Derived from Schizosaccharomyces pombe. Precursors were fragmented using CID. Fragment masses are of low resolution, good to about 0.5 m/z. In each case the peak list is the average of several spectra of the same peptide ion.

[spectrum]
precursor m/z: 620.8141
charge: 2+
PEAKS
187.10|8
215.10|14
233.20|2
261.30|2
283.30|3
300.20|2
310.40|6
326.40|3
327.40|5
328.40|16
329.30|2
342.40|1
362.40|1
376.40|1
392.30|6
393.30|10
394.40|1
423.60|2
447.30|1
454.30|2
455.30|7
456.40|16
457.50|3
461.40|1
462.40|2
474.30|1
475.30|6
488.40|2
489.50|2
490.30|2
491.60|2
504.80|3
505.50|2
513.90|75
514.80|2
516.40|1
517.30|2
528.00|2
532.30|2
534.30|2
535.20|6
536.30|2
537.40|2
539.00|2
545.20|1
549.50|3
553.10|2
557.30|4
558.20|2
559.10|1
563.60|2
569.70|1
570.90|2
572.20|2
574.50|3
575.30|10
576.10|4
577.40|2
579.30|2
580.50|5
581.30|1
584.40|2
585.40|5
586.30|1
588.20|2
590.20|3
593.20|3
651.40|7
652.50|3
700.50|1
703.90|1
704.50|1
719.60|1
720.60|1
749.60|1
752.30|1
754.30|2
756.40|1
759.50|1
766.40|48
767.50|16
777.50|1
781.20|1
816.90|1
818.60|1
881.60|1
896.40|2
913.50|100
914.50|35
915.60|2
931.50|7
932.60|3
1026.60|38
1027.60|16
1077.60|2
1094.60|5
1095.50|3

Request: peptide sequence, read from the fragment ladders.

The precursor sits at m/z 620.8141 with charge 2+, so the neutral mass is 1239.614 Da.

y ions: C-terminus first, starting mass water plus a proton (19.018):
y? 537.40: +518.38 = residues not identified by this step
y? 651.40: +114.00 = N
y? 766.40: +115.00 = D
y? 913.50: +147.10 = F
y? 1026.60: +113.10 = L/I
Remaining mass between the last y ion and MH+: 214.02 = a gap, perhaps D + V, or L/I + T

b series, N-terminal end first, starting from the mass of a proton (1.007):
b2 215.10: +214.09 = a gap, perhaps D + V, or L/I + T
b3 328.40: +113.30 = L/I
b4 475.30: +146.90 = F
b5 590.20: +114.90 = D
b? 931.50: +341.30 = residues not identified by this step
b? 1094.60: +163.10 = Y
The whole peptide (MH+ - H2O) lies 128.01 above the last b ion, matching K/Q

b 931.50 plus y 537.40 differs from the neutral mass plus two protons by 227.27 = a gap, perhaps A + R, or K/Q + V, or L/I + N

So far the sequence reads [gap 214.09]LFDN[gap 227.27]Y(K/Q), with masses in place of the unread parts. L stands for leucine or isoleucine, which have the same mass.

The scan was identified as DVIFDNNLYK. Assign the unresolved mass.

214.09 = DV (calculated 214.095)
227.27 = NL (calculated 227.127)
Calculated mass 1239.614 Da; observed 1239.614 Da.

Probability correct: 0.99
Assigned peaks: a2 187.10, b2 215.10, y5++ 326.40, b3 328.40, b4 475.30, y8++ 513.90, y4 537.40, b5 590.20, y5 651.40, y5 isotope 652.50, y6 766.40, y6 isotope 767.50, y7 913.50, y7 isotope 914.50, b8 931.50, b8 isotope 932.60, y8 1026.60, y8 isotope 1027.60, b9-NH3 1077.60, b9 1094.60, b9 isotope 1095.50